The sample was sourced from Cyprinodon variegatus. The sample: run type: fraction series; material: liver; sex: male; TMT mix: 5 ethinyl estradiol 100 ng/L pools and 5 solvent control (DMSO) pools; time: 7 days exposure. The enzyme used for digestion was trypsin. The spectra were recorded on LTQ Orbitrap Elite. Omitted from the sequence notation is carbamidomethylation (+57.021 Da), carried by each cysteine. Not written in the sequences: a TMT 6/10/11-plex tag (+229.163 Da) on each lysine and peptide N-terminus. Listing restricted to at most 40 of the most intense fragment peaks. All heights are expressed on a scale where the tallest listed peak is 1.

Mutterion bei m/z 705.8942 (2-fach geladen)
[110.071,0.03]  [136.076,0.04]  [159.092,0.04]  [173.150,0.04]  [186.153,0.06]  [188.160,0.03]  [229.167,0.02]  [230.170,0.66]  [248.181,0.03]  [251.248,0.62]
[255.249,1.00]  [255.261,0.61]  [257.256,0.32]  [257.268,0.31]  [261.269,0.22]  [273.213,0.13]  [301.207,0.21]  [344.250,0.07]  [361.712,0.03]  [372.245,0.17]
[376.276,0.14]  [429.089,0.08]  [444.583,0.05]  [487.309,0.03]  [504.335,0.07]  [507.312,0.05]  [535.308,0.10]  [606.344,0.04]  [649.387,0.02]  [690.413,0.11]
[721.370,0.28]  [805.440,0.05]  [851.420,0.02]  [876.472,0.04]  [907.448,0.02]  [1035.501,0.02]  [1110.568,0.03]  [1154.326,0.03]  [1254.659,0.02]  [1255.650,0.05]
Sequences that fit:
1) AAYADWQK [0.99]
Modified residues: only the fixed ones
Formula: C60[13C]8H101N13[15N]2O17
Precursor mass error: +2.1 ppm
Intensity explained: 39%
Protein match: V-type proton ATPase subunit C (ATP6V1C1, A0A3Q2EJK6)
Protein positions: 192-199
Protein's organism: Cyprinodon variegatus
Order taken from the database: none
Peak labels: immonium Y at 136.076; immonium W at 159.092; intact tag at 230.170; a1 at 273.213; b1 at 301.207; a2 at 344.250; b2 at 372.245; y1 at 376.276; y2-NH3 at 487.309; y2 at 504.335; a3 at 507.312; b3 at 535.308; b4 at 606.344; y3 at 690.413; b5 at 721.370; y4 at 805.440; y5 at 876.472; b6 at 907.448; b7 at 1035.501; y7 at 1110.568